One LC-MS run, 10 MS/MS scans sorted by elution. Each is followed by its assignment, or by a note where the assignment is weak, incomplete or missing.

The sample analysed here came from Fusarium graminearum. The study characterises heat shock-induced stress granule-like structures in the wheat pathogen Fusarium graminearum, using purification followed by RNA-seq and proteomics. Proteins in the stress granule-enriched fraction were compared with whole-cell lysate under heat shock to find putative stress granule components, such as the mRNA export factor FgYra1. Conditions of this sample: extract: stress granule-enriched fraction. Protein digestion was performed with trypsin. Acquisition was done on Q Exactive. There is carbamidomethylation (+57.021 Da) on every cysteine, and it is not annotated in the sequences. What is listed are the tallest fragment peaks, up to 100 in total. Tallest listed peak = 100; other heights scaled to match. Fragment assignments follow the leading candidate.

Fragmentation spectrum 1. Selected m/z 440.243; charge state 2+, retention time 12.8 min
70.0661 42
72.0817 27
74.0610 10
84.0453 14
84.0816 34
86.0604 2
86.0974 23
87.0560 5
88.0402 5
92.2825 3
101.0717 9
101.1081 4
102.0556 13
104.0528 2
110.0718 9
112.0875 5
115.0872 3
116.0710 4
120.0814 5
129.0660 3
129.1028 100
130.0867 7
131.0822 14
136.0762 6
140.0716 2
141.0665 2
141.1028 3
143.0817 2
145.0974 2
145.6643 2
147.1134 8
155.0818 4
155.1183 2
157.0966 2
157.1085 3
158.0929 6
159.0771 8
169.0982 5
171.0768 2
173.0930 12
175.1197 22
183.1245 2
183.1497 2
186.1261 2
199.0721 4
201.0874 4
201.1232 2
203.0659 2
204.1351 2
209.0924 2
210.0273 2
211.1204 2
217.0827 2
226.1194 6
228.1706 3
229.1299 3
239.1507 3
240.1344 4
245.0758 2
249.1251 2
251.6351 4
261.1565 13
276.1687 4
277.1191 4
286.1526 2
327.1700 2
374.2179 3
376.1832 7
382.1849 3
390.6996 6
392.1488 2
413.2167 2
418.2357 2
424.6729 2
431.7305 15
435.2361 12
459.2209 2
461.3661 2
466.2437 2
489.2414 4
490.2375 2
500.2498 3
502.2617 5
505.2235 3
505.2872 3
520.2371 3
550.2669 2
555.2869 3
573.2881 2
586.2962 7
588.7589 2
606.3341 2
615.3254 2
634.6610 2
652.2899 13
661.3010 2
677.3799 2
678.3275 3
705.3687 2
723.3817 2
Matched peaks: no ion series assigned
Leading candidate: unassigned

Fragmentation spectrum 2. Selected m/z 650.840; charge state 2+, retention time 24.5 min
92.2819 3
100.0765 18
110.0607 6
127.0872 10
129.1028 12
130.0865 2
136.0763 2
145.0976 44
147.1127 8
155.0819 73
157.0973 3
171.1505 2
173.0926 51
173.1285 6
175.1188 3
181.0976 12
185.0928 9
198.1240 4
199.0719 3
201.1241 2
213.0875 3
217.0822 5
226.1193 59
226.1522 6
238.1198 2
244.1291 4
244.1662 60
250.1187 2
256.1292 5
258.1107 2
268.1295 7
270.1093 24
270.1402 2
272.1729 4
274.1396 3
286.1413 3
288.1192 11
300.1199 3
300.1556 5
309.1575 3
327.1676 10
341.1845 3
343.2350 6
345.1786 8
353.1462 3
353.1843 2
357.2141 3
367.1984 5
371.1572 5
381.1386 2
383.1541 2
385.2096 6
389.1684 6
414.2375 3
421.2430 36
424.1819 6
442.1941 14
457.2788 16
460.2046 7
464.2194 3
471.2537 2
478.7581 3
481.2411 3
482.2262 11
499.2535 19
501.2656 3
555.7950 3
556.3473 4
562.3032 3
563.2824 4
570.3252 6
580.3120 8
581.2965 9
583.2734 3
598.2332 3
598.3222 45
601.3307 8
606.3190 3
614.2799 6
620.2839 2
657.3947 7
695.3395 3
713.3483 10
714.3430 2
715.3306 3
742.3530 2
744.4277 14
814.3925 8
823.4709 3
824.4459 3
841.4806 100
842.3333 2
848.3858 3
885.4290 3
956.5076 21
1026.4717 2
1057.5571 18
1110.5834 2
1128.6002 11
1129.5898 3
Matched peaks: no ion series assigned
Leading candidate: unassigned

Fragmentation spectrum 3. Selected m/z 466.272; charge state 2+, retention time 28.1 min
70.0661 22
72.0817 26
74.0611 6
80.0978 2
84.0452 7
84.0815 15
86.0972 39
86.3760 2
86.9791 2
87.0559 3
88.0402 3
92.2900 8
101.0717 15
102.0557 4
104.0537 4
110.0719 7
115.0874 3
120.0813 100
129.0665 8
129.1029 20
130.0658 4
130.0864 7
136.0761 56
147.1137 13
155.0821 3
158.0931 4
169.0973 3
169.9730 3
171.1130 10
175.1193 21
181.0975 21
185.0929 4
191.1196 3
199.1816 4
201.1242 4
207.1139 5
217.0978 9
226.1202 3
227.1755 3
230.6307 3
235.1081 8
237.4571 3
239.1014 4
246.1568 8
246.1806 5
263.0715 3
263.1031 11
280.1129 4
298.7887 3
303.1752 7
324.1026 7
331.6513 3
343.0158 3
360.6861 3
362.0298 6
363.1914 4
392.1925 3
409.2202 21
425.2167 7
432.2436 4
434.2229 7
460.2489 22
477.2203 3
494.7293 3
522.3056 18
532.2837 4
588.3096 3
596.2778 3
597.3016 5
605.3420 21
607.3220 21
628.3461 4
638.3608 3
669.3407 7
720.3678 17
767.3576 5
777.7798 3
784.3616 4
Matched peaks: no ion series assigned
Leading candidate: unknown

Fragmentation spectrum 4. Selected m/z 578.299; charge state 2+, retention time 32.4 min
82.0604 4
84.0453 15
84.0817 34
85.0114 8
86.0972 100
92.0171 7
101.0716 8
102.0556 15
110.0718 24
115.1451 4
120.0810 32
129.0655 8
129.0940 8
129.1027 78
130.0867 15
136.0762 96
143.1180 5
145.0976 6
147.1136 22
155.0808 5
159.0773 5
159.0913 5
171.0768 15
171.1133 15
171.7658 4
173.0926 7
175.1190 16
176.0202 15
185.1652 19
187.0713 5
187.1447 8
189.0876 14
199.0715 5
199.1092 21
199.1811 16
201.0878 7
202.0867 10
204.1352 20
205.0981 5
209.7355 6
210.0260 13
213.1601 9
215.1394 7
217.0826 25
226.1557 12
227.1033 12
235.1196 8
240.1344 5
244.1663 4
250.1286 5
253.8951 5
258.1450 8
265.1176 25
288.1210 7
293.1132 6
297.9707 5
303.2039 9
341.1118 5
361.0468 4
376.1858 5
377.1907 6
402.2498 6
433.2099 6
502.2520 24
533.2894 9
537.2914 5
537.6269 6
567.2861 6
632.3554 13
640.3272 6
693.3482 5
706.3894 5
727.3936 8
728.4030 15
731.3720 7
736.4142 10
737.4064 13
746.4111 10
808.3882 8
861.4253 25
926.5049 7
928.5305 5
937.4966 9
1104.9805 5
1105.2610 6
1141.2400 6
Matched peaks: no ion series assigned
Leading candidate: unknown

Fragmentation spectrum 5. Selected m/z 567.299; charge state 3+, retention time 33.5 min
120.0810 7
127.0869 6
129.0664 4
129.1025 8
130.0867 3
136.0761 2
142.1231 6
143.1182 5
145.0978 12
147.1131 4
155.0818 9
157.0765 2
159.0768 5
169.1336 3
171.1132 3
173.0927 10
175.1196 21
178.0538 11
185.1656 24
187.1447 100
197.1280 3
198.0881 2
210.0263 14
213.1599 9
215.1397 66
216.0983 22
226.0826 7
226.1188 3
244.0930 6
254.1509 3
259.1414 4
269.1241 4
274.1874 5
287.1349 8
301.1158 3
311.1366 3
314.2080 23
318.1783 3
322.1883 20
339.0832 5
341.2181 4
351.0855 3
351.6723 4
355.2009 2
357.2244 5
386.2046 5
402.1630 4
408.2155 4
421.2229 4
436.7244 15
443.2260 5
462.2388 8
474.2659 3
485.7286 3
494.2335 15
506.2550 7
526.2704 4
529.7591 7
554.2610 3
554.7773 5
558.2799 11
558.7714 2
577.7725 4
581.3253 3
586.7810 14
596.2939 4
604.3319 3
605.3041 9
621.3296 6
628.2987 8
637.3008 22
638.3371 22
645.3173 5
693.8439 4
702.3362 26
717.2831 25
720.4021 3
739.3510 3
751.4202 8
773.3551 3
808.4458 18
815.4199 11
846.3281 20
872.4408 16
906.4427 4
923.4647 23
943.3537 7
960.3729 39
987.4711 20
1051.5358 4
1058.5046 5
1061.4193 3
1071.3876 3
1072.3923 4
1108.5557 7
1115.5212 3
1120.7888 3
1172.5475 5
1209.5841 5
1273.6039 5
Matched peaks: no ion series assigned
Leading candidate: no peptide assigned

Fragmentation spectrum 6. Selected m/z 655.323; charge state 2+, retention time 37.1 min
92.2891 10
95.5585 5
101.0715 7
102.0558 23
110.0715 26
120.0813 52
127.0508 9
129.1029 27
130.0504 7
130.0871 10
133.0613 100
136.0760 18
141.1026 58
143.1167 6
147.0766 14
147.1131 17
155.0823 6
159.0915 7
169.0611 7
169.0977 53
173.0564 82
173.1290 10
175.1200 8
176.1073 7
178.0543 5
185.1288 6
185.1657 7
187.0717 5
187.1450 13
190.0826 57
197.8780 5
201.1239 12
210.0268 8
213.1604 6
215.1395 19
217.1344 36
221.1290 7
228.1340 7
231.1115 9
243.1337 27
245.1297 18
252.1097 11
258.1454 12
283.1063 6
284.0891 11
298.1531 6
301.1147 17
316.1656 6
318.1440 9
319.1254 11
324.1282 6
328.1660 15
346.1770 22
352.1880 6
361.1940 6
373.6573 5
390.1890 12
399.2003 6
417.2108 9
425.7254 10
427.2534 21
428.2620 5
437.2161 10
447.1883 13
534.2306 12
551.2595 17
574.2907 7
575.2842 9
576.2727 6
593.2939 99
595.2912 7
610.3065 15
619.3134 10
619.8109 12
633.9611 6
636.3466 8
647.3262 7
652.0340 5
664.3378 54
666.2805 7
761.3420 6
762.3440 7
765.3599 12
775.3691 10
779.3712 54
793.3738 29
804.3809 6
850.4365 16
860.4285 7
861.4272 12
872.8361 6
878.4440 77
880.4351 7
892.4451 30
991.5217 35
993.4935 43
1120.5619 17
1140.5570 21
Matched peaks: no ion series assigned
Leading candidate: no confident match

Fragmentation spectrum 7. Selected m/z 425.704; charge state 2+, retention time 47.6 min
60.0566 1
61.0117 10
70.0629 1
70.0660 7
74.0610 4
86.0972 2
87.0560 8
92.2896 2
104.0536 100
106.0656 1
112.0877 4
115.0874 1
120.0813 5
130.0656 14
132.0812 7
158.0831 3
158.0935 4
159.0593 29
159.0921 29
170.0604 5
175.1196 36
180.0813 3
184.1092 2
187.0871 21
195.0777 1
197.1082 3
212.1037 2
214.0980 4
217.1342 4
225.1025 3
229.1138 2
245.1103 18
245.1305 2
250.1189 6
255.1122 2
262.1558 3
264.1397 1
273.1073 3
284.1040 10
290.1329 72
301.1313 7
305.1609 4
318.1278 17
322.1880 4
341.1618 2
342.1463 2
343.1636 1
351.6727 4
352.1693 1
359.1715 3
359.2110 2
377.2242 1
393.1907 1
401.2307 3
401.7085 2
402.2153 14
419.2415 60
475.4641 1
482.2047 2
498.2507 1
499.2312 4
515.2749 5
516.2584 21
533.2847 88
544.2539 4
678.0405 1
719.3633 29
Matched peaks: no ion series assigned
Leading candidate: unknown

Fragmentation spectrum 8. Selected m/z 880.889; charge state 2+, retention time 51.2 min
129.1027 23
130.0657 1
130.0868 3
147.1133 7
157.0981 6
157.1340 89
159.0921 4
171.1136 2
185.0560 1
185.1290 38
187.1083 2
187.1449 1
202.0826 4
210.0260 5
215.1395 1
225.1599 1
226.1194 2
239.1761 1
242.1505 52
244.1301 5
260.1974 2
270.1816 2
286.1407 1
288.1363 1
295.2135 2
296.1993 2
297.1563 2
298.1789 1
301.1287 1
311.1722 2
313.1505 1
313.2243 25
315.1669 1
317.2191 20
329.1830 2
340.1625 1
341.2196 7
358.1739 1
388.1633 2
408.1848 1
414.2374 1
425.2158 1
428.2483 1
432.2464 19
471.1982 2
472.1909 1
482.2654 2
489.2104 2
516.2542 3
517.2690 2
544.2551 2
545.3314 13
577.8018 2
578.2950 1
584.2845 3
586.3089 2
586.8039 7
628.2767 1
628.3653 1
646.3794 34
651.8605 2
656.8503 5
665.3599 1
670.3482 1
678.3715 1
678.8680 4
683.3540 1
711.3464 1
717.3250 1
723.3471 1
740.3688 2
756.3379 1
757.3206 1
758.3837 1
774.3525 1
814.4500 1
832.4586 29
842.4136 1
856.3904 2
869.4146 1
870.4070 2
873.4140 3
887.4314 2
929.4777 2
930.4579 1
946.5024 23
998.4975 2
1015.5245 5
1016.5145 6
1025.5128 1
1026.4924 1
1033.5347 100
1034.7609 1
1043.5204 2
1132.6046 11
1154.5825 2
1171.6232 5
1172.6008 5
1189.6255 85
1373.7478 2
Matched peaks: no ion series assigned
Leading candidate: not identified

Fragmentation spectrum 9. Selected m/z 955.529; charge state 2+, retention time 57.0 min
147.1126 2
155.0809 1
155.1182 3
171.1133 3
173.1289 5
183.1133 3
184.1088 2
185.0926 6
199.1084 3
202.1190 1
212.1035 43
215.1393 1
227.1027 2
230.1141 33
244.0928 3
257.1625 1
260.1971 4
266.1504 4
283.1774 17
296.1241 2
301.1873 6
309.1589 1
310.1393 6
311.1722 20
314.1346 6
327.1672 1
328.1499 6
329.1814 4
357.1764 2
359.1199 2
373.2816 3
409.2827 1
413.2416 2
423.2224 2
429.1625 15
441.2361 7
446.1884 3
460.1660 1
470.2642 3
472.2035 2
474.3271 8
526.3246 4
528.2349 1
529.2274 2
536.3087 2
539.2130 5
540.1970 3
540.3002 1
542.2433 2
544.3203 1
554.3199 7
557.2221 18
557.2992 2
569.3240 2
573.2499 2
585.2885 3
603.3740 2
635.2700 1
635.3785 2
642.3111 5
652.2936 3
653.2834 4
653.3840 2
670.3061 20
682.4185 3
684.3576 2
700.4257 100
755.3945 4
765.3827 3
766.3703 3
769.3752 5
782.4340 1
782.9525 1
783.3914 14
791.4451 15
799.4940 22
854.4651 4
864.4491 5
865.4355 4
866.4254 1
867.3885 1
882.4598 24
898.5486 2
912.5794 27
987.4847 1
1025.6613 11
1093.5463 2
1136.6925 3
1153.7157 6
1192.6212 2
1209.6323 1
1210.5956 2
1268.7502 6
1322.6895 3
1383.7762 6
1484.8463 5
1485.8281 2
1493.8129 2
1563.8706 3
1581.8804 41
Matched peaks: no ion series assigned
Leading candidate: not identified

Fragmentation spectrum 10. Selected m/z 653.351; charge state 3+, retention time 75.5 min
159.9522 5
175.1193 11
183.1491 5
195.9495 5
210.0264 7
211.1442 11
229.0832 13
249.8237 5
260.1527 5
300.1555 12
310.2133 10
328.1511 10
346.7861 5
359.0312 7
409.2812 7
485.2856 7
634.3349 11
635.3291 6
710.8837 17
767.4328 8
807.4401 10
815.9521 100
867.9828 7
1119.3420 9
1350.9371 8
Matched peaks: y1 175.1193, y12(2+) 710.8837, y13(2+) 767.4328, y14(2+) 815.9521, b2 229.0832, b3 328.1511, y14-17(2+) 807.4401, a3 300.1555, internal-PL-28 183.1491, internal-PL 211.1442, internal-VPL 310.2133, internal-VPLV 409.2812
Leading candidate: [+42.0106]-ADVPLVVISEFAQSERR 0.90
Mods: acetylation on the N-terminus
Calculated mass: 1957.0269 Da
Bonds covered: 5 of 16
Species: Gibberella zeae
Order taken from the database: A1-D2, V6-R16